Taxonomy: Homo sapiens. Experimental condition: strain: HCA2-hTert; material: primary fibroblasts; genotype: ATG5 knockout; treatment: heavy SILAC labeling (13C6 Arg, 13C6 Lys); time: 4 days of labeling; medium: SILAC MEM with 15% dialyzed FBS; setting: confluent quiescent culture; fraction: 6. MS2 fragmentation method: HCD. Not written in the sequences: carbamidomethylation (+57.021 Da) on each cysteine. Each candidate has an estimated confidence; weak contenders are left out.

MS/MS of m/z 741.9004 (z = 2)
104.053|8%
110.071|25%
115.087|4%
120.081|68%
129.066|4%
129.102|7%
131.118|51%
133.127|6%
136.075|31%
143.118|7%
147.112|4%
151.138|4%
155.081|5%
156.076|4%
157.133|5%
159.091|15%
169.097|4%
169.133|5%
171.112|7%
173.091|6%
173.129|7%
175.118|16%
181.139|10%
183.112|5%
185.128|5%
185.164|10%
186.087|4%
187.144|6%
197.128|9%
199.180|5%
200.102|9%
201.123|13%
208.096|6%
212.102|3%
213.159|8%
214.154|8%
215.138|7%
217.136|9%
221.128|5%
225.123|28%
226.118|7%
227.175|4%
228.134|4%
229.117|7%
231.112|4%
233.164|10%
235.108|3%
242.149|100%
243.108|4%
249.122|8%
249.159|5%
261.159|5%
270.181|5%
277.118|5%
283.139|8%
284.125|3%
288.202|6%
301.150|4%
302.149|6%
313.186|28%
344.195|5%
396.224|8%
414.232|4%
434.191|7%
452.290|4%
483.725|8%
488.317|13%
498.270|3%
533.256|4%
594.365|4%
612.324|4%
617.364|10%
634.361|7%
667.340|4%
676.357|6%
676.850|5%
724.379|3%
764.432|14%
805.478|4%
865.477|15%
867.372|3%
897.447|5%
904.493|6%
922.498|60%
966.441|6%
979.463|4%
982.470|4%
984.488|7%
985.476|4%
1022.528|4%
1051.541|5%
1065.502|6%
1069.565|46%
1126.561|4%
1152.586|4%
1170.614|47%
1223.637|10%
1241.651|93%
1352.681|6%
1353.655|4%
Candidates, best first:
- LQATFGTFESILR (very strong, 99%)
Calculated monoisotopic mass: 1481.7878 Da
Explained intensity: 61%
Bond coverage: 10 of 12
Organism: Homo sapiens
Precursor neutral mass: 1481.786 Da
Order taken from the database: L1-Q2, S10-I11
Fragment annotation:
120.081,imm F
155.081,int. AT-H2O
173.091,int. AT
173.129,int. SI-CO
175.118,y1
183.112,int. SI-H2O
199.180,int. IL-CO
200.102,int. QA
201.123,int. SI
214.154,a2
221.128,int. TF-CO
225.123,b2-NH3
227.175,int. IL
231.112,int. TF-H2O
242.149,b2
249.122,int. TF
277.118,int. FE
283.139,int. QAT-H2O
288.202,y2
301.150,int. QAT
313.186,b3
396.224,b4-H2O
414.232,b4
488.317,y4
612.324,y11-H2O++
617.364,y5
676.357,y12-H2O++
676.850,y12-NH3++
764.432,y6
865.477,y7
904.493,y8-H2O
922.498,y8
1069.565,y9
1170.614,y10
1223.637,y11-H2O
1241.651,y11
1352.681,y12-NH3